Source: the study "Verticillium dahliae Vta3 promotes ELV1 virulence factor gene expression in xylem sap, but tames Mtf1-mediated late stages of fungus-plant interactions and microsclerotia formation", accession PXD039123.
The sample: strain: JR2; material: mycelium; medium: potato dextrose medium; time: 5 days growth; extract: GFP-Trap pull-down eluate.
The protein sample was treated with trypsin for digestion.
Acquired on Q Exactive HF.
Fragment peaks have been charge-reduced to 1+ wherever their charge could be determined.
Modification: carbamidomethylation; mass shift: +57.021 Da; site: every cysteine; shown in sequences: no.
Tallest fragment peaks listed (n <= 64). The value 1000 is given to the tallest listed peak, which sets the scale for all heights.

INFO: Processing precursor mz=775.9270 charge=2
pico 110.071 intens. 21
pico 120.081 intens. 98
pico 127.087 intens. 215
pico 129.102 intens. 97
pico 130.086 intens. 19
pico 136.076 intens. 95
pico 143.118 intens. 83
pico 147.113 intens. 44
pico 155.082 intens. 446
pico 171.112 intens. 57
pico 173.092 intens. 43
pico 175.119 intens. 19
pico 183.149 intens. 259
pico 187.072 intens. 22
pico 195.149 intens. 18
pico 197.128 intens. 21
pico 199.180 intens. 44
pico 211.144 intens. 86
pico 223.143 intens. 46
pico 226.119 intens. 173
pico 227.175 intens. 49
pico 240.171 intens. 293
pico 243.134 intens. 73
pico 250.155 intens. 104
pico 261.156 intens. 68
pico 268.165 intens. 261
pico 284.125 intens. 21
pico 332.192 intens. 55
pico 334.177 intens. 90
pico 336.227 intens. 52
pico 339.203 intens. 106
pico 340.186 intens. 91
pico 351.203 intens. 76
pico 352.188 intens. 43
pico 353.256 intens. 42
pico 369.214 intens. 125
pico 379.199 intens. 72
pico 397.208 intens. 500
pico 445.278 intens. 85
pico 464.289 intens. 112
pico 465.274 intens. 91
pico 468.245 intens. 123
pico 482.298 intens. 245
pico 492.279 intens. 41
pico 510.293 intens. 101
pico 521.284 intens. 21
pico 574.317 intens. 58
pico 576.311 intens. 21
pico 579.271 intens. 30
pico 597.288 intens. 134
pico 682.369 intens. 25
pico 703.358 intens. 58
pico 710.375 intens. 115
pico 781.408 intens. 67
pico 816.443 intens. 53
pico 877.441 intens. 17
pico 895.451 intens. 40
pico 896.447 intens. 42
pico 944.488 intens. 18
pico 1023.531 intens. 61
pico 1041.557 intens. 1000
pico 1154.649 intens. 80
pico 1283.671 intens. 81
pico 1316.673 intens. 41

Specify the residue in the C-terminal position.
Lysine, i.e. K.

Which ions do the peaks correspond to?
| m/z | ion |
|---|---|
| 147.113 | y1 |
| 261.156 | y2 |
| 332.192 | y3 |
| 445.278 | y4 |
| 574.317 | y5 |
| 703.358 | y6 |
| 816.443 | y7 |
| 1041.557 | y9 |
| 521.284 | y9++ |
| 1154.649 | y10 |
| 1283.671 | y11 |
| 155.082 | b2 |
| 268.165 | b3 |
| 397.208 | b4 |
| 510.293 | b5 |
| 129.102 | y1-H2O |
| 130.086 | y1-NH3 |
| 250.155 | b3-H2O |
| 379.199 | b4-H2O |
| 492.279 | b5-H2O |
| 127.087 | a2 |
| 240.171 | a3 |
| 369.214 | a4 |
| 482.298 | a5 |
| 183.149 | internal PI-CO |
| 211.144 | internal PI |
| 226.119 | internal PQ |
| 243.134 | internal IE |
| 339.203 | internal IPQ |
| 340.186 | internal PIE |
| 468.245 | internal EIPQ |
| 597.288 | internal PQIEE |
| 710.375 | internal PQIEEL |

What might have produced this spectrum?
GPIEIPQIEELANK 99%

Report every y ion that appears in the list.
y1, y2, y3, y4, y5, y6, y7, y9, y10 and y11.

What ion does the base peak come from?
The m/z 1041.557 peak is y9, meaning the last 9 residues (PQIEELANK), charge 1+.

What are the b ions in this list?
b2, b3, b4 and b5.

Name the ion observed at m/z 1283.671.
What appears at m/z 1283.671 is y11, namely the last 11 residues (EIPQIEELANK), charge 1+.